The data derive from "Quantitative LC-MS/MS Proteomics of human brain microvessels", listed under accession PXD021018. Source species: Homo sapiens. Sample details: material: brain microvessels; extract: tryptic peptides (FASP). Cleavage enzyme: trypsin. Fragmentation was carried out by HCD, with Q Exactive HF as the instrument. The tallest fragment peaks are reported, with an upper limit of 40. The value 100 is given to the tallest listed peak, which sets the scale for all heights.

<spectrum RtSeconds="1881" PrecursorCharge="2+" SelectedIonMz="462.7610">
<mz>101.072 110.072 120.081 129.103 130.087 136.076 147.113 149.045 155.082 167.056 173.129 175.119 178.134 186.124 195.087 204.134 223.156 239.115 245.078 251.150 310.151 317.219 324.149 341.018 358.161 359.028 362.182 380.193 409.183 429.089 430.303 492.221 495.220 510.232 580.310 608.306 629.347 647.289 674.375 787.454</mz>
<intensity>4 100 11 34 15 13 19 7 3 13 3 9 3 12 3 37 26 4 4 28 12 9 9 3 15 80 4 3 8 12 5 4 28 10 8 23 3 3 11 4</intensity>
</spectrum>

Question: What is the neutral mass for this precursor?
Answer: That works out to 923.507 Da: (m/z − 1.00728) × 2.

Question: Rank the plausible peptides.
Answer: HLEDILGK (99%)

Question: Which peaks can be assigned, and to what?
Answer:
110.07,imm H
129.10,y1-18
130.09,y1-17
147.11,y1
186.12,y2-18
204.13,y2
223.16,a2
245.08,internal ED
251.15,b2
317.22,y3
358.16,internal LED
362.18,b3-18
380.19,b3
430.30,y4
495.22,b4
580.31,a5
608.31,b5
674.38,y6
787.45,y7

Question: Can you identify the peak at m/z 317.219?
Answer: m/z 317.219 corresponds to y3, i.e. the last 3 residues (LGK), charge 1+.